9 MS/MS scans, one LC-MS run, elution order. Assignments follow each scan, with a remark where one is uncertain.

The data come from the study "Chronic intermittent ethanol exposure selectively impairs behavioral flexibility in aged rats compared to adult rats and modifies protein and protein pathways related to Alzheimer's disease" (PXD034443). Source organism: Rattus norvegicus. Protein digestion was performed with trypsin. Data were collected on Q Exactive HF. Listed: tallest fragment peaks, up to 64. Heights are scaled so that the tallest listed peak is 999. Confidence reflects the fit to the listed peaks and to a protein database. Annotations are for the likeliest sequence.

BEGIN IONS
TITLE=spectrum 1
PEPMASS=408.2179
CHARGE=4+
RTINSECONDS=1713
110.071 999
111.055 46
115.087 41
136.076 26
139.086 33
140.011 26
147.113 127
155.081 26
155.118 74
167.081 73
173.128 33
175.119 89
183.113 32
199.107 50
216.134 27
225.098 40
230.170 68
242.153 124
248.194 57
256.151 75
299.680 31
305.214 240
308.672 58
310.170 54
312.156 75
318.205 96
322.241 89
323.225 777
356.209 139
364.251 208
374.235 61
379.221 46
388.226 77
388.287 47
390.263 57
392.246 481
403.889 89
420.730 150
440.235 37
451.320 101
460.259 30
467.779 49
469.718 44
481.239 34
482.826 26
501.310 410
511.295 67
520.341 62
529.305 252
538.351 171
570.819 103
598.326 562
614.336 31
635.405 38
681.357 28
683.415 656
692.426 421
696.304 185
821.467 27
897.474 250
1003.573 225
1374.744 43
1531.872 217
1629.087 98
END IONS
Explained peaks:
imm(H): 110.071
internal GP: 155.081
b2-H2O²⁺: 256.151
cleaved tag: 305.214
y3²⁺: 318.205
b4-H3PO4²⁺: 356.209
a1: 364.251
b1: 392.246
b5-H3PO4²⁺: 420.730
y1: 451.320
y6²⁺: 467.779
b5²⁺: 469.718
a2: 501.310
b2-H2O: 511.295
y2-H2O: 520.341
b2: 529.305
y2: 538.351
y8-H3PO4²⁺: 570.819
b3-H3PO4: 598.326
y3: 635.405
y4: 692.426
b3: 696.304
y5: 821.467
b6-H3PO4: 897.474
y7-H3PO4: 1003.573
Putative peptide: [TMTpro]-SHS[Phospho]LEGPSK[TMTpro], very strong
Monoisotopic mass: 1628.8420 Da
Precursor mass error: +0.3 ppm
Intensity explained: 60%
From protein: DLG associated protein 1 (Dlgap1, A0A0G2K6T7)
Order not fixed by the main ion series: none

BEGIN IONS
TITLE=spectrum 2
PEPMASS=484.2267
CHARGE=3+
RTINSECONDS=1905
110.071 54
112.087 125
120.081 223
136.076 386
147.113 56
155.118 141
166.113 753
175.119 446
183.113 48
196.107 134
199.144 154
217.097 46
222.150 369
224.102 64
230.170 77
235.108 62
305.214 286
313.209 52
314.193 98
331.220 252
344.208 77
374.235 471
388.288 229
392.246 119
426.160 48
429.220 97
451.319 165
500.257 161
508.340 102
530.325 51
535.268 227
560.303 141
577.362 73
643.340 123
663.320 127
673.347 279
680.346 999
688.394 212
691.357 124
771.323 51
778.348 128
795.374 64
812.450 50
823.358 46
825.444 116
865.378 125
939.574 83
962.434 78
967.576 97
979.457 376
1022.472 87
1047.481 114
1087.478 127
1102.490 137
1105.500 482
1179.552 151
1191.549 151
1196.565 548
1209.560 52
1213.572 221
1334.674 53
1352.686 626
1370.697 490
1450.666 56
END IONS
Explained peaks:
imm(R-NH3): 112.087
imm(Y): 136.076
y2²⁺: 166.113
y1: 175.119
cleaved tag: 305.214
y2-H2O: 313.209
y2-NH3: 314.193
y2: 331.220
y3-NH3: 429.220
y4-NH3: 500.257
y5-NH3: 663.320
b4-H3PO4: 673.347
y5: 680.346
b4: 771.323
y6-NH3: 778.348
y6: 795.374
y7-NH3: 865.378
y8-NH3: 962.434
y8: 979.457
b7-H3PO4: 1022.472
parent: 1450.666
Putative peptide: [TMTpro]-S[Phospho]PSDYADRR, very strong
Monoisotopic mass: 1449.6574 Da
Precursor mass error: +0.6 ppm
Intensity explained: 41%
From protein: Regulating synaptic membrane exocytosis protein 2 (Rims2, Q9JIS1)
Order not fixed by the main ion series: P2-S3, Y5-D7

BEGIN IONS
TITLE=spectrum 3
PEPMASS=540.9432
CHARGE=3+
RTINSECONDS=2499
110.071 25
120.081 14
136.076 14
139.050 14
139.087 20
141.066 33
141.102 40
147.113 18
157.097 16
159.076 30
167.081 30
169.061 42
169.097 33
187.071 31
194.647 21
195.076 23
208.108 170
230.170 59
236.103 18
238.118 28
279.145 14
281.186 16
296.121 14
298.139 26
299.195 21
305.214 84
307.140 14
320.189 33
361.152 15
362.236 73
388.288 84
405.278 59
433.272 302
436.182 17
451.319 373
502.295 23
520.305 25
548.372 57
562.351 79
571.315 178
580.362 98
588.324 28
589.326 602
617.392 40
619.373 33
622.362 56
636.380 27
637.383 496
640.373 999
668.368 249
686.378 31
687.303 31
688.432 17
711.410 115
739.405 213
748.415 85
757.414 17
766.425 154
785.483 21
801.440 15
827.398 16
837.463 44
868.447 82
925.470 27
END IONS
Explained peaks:
internal AS-H2O: 141.066
internal PA-CO: 141.102
internal AS: 159.076
internal EG-H2O: 169.061
internal PA: 169.097
internal EG: 187.071
internal PAE: 298.139
cleaved tag: 305.214
b1: 362.236
a2: 405.278
b2: 433.272
y1: 451.319
b3-H2O: 502.295
b3: 520.305
y2-H2O: 562.351
y2: 580.362
b4-H3PO4: 589.326
y3-H2O: 619.373
y3: 637.383
b5-H3PO4: 686.378
b4: 687.303
y4-H2O: 748.415
b6-H3PO4: 757.414
y4: 766.425
y5: 837.463
Putative peptide: [TMTpro]-GASS[Phospho]PAEGEK[TMTpro], very strong
Monoisotopic mass: 1619.8053 Da
Precursor mass error: +1.5 ppm
Intensity explained: 50%
From protein: Potassium voltage-gated channel subfamily KQT member 3 (Kcnq3, O88944)
Order not fixed by the main ion series: none

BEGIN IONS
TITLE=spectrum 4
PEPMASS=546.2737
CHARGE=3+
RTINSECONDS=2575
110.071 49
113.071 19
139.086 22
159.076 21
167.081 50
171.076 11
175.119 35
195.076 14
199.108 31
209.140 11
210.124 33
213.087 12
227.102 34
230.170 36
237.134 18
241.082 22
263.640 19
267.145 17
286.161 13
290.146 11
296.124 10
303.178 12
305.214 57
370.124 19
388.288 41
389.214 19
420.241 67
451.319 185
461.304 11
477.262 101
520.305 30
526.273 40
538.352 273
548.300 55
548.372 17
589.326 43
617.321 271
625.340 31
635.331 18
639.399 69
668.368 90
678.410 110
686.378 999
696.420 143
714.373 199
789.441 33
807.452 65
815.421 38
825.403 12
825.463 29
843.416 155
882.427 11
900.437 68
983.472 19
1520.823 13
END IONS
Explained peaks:
internal GT: 159.076
internal PE-CO: 199.108
internal PE: 227.102
cleaved tag: 305.214
b1: 420.241
y1: 451.319
b2: 477.262
a3: 520.305
y2: 538.352
b3: 548.300
b4-H3PO4: 617.321
y3: 639.399
y4-H2O: 678.410
y4: 696.420
b5-H3PO4: 714.373
y5-H2O: 807.452
y5: 825.463
b6-H3PO4: 843.416
b7-H3PO4: 900.437
Putative peptide: [TMTpro]-DGAS[Phospho]PEGTSK[TMTpro], very strong
Monoisotopic mass: 1635.8002 Da
Precursor mass error: -0.6 ppm
Intensity explained: 51%
Order not fixed by the main ion series: S4-P5

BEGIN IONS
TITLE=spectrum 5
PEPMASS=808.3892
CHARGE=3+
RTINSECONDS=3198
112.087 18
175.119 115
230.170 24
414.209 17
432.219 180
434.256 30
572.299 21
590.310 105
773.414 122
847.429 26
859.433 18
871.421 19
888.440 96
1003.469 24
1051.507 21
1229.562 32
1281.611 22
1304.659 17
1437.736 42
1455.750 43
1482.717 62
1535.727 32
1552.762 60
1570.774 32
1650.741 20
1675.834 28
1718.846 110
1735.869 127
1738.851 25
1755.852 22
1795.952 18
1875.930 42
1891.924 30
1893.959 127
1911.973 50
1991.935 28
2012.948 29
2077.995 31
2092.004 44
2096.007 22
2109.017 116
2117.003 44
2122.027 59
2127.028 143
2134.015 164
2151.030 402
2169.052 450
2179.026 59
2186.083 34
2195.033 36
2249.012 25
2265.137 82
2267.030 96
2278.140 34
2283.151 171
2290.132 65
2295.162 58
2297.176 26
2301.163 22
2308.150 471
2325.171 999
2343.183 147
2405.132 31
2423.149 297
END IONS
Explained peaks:
imm(R-NH3): 112.087
y1: 175.119
y3-H2O: 414.209
y3: 432.219
b1: 434.256
b3-H3PO4: 590.310
y6: 773.414
y14-H2O²⁺: 859.433
y7-NH3: 871.421
y7: 888.440
y8: 1003.469
y10: 1229.562
b10-H3PO4: 1437.736
y12: 1482.717
b10: 1535.727
b11-H3PO4: 1552.762
b11: 1650.741
y14-NH3: 1718.846
y14: 1735.869
y16-H3PO4: 1891.924
b14-H3PO4: 1893.959
b14: 1991.935
parent: 2423.149
Putative peptide: [TMTpro]-ESS[Phospho]PRPRPEDDLLDQER, strong; else [TMTpro]-ES[Phospho]SPRPRPEDDLLDQER, very weak
Monoisotopic mass: 2422.1450 Da
Precursor mass error: +0.3 ppm
Intensity explained: 29%
From protein: Nuclear speckle splicing regulatory protein 1 (Nsrp1, Q4FZU3)
Order not fixed by the main ion series: S2-S3, P4-R5, P6-R7, P8-E9, L12-D14, Q15-E16

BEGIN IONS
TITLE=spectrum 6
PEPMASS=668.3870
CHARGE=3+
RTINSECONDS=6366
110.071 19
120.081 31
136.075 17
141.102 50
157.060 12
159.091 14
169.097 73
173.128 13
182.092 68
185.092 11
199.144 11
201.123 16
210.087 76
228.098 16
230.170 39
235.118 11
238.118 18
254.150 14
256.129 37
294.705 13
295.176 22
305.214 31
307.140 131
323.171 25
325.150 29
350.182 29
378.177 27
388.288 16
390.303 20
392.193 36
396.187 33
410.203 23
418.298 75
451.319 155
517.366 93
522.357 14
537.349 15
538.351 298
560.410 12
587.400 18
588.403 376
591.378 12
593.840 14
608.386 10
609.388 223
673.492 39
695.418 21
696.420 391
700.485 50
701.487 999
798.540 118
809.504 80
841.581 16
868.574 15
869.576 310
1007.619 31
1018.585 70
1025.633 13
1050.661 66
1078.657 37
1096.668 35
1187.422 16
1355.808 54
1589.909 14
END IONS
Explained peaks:
internal PA-CO: 141.102
internal PA: 169.097
internal LS-CO: 173.128
internal LS: 201.123
internal PAS-H2O: 238.118
internal PAS: 256.129
cleaved tag: 305.214
a1: 390.303
b1: 418.298
y1: 451.319
b2: 517.366
y2: 538.351
a3: 560.410
b3: 588.403
y3-H2O: 591.378
y3: 609.388
a4: 673.492
y4: 696.420
b4: 701.487
b5: 798.540
y5: 809.504
a6: 841.581
b6: 869.576
b8-H3PO4: 1025.633
b9-H3PO4: 1096.668
Putative peptide: [TMTpro]-IVALPASS[Phospho]ALSASK[TMTpro], weak; else [TMTpro]-IVALPAS[Phospho]SALSASK[TMTpro], weak
From protein: Metabotropic glycine receptor (Gpr158, D4A6L0)

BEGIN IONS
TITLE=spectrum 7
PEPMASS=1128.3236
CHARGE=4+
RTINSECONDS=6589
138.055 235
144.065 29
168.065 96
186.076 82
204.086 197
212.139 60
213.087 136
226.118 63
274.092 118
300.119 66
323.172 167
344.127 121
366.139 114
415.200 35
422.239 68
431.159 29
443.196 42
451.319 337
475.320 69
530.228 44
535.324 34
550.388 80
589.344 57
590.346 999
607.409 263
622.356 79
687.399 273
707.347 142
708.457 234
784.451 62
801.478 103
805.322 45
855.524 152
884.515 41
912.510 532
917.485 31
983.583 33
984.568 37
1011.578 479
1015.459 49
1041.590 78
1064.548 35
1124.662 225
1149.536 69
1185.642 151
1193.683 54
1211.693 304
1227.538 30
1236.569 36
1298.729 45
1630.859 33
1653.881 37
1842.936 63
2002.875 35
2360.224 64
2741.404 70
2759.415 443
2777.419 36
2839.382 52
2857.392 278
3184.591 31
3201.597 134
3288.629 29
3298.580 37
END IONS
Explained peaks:
internal DP: 213.087
internal PQ: 226.118
internal SPD: 300.119
internal PPQ: 323.172
internal PDM: 344.127
internal PPQV: 422.239
internal SPDM: 431.159
internal PDMV: 443.196
y1: 451.319
b2: 475.320
internal PPQVL: 535.324
y2: 550.388
b3: 590.346
y3: 607.409
internal PPQVLS: 622.356
b4: 687.399
y4: 708.457
b5: 784.451
y5: 855.524
a6: 884.515
b6: 912.510
a7: 983.583
y6: 984.568
b7: 1011.578
y7: 1041.590
b8: 1124.662
y9: 1185.642
b9-H2O: 1193.683
b9: 1211.693
y10: 1298.729
y14: 1630.859
b13: 1653.881
y16: 1842.936
b20-H3PO4: 2360.224
y25-H3PO4: 2759.415
y25-H2O: 2839.382
y25: 2857.392
y29-H3PO4: 3201.597
y30-H3PO4: 3288.629
Putative peptide: [TMTpro]-GIDPPQVLSPDMVPPSERGT[Phospho]PIPDSSSALGSGEFTGVK[TMTpro], moderate; else [TMTpro]-GIDPPQVLSPDMVPPS[Phospho]ERGTPIPDSSSALGSGEFTGVK[TMTpro], very weak
From protein: Epidermal growth factor receptor substrate 15-like 1 (Eps15l1, A0A8I6A726)

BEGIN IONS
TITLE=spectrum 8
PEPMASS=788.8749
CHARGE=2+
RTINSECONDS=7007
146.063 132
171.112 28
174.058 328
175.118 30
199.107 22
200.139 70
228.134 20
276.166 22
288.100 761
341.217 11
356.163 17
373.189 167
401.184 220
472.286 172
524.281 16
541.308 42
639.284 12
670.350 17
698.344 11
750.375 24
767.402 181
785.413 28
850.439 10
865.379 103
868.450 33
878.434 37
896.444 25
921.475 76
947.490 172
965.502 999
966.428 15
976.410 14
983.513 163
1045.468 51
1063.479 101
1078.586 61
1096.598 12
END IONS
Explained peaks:
a1: 146.063
internal PT-CO: 171.112
b1: 174.058
y1: 175.118
internal PT: 199.107
internal NL-CO: 200.139
internal NL: 228.134
y2: 276.166
b2: 288.100
internal NLL: 341.217
a3: 373.189
b3: 401.184
y4: 472.286
y5-H3PO4: 541.308
y5: 639.284
y6-H3PO4: 670.350
y7-H3PO4: 767.402
y7: 865.379
y8-H3PO4: 868.450
y9-H3PO4: 965.502
y8: 966.428
y9-H2O: 1045.468
y9: 1063.479
y10-H3PO4: 1078.586
Putative peptide: [Acetyl]-MNLLPTPES[Phospho]PVTR, very strong
Monoisotopic mass: 1575.7368 Da
Precursor mass error: -1.0 ppm
Intensity explained: 86%
From protein: 26S proteasome regulatory subunit 6A (Psmc3, Q63569)
Order not fixed by the main ion series: P7-E8, P10-V11

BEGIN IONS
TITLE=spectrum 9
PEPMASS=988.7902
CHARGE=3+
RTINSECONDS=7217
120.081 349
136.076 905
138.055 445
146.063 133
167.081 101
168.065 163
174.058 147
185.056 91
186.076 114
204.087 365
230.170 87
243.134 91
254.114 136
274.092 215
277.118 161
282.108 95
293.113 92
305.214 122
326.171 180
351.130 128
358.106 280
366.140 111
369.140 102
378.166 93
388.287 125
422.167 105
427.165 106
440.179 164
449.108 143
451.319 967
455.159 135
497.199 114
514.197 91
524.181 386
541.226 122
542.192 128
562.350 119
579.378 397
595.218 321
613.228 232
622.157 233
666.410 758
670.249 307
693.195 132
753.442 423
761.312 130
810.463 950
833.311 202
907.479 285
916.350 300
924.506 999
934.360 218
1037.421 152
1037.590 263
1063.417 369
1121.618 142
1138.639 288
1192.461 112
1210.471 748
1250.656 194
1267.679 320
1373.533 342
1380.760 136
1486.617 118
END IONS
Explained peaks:
imm(F): 120.081
imm(Y): 136.076
a1: 146.063
b1: 174.058
internal IE: 243.134
internal FE: 277.118
internal EY: 293.113
cleaved tag: 305.214
b3-H3PO4: 358.106
internal TFE: 378.166
internal FEY-H2O: 422.167
internal FEY: 440.179
y1: 451.319
b4-H3PO4: 455.159
internal YTFE: 541.226
b5-H3PO4: 542.192
y2-NH3: 562.350
y2: 579.378
b6-H3PO4: 613.228
b5-H2O: 622.157
y3: 666.410
b7-H3PO4: 670.249
b6-H2O: 693.195
y4: 753.442
y5: 810.463
b8-H3PO4: 833.311
y6-NH3: 907.479
y6: 924.506
b9-H3PO4: 934.360
y7: 1037.590
y8-NH3: 1121.618
y8: 1138.639
b11-H3PO4: 1210.471
y9-NH3: 1250.656
y9: 1267.679
b12-H3PO4: 1373.533
y10: 1380.760
b13-H3PO4: 1486.617
Putative peptide: [Acetyl]-MDS[Phospho]PSAGYTFEYLIETLNGSSQK[TMTpro], very strong
Monoisotopic mass: 2963.3472 Da
Precursor mass error: +0.5 ppm
Intensity explained: 72%
From protein: Iron-responsive element-binding protein 2 (Ireb2, Q62751)
Order not fixed by the main ion series: D2-L13